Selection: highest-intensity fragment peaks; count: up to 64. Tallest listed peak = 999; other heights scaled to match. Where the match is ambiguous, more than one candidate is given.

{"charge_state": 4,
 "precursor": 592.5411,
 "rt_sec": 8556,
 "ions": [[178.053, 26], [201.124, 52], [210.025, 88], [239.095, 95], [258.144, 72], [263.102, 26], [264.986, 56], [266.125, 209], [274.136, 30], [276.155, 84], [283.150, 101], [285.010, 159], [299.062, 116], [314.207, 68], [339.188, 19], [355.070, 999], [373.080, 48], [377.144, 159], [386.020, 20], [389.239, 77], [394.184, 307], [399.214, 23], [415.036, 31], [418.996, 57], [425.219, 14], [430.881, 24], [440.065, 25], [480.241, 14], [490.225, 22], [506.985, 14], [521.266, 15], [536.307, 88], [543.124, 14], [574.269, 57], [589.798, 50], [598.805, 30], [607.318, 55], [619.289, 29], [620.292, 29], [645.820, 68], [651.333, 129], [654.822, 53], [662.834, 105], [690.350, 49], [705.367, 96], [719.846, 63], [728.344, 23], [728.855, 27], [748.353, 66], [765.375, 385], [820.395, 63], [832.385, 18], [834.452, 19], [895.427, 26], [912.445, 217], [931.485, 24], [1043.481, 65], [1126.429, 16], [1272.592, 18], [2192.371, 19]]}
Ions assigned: 258.14: y2-H2O, 263.10: DF internal, 266.13: b3, 276.16: y2, 377.14: FND internal, 389.24: y3, 394.18: b4, 490.23: NDFL internal, 536.31: y4, 574.27: b6-H2O, 589.80: b11-H2O 2+, 598.81: b11 2+, 651.33: y5, 662.83: b12 2+, 705.37: b7, 719.85: b13-NH3 2+, 748.35: y6-NH3, 765.38: y6, 820.40: b8, 912.45: y7, 1043.48: y8, 1272.59: y10
Candidates:
1) AGHQPTIDKFTQMFNDFLEK (almost certain, 99%)
Modified residues: none; Elemental formula: C107H159N27O32S; Calculated mass: 2366.1365 Da; Mass error: -0.5 ppm; Matched intensity: 48%; Cleavages seen: 13 of 19; Protein: Puromycin-sensitive aminopeptidase (pam-1, Q4TT88); Location: 742-761; Species: Caenorhabditis elegans; Stretches of unproven order: A1-H3, P5-I7, K9-F10, E19-K20

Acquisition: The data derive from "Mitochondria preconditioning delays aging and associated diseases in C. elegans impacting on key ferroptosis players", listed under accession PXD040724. The biological material was derived from Caenorhabditis elegans. Protein digestion was performed with trypsin. Mass spectrometer: Q Exactive.